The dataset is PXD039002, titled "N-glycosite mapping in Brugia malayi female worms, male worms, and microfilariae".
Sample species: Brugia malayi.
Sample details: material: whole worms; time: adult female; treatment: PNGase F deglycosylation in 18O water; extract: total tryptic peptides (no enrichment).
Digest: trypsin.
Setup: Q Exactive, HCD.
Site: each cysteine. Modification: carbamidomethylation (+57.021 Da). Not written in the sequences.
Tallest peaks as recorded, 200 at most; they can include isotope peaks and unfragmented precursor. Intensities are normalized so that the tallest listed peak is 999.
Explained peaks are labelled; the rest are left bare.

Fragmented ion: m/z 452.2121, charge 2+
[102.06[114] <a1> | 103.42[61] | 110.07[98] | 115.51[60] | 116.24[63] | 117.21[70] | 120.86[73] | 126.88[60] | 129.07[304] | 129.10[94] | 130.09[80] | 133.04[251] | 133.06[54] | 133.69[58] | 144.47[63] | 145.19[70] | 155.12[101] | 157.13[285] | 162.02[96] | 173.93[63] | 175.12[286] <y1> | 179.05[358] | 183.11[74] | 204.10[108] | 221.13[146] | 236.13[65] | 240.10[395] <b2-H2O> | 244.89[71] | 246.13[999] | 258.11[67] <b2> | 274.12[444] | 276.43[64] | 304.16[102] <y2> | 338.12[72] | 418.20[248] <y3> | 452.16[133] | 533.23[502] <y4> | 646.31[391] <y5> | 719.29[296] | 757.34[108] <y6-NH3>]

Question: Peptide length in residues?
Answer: It contains 7 residues.

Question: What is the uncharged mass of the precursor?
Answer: Taking the proton mass 1.00728 off the m/z and then multiplying by 2 gives 902.410 Da.

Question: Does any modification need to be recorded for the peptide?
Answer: None.

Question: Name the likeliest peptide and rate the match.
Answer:
1. EQLDNER	almost certain, 98%

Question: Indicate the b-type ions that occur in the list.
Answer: b2.

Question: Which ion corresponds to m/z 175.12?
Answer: The m/z 175.12 peak is y1, meaning the last residue (R), charge 1+.